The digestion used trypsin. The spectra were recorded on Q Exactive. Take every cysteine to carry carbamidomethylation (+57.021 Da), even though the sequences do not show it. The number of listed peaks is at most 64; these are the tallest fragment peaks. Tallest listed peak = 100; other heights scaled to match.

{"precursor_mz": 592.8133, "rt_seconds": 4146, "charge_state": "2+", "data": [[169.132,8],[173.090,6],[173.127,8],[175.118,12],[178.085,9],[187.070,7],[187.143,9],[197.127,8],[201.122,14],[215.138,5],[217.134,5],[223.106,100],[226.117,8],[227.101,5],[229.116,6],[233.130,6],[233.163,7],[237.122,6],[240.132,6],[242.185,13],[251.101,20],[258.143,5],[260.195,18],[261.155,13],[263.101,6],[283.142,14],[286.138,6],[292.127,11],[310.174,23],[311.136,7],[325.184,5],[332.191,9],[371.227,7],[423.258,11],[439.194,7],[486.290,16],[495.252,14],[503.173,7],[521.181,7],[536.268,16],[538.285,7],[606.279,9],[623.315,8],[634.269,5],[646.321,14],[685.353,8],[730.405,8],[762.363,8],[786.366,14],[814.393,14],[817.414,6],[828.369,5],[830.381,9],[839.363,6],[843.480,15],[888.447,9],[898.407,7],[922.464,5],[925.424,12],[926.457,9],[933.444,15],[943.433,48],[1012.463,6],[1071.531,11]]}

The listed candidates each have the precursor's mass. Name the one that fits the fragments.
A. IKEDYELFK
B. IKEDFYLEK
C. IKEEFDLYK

Candidate C.

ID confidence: 99%
Ion assignments:
| m/z | ion |
|---|---|
| 242.19 | b_2 |
| 310.17 | y_2 |
| 371.23 | b_3 |
| 423.26 | y_3 |
| 521.18 | internal EEFD |
| 536.27 | y_8^2 |
| 538.29 | y_4 |
| 685.35 | y_5 |
| 762.36 | b_6 |
| 814.39 | y_6 |
| 925.42 | y_7-H2O |
| 943.43 | y_7 |
| 1071.53 | y_8 |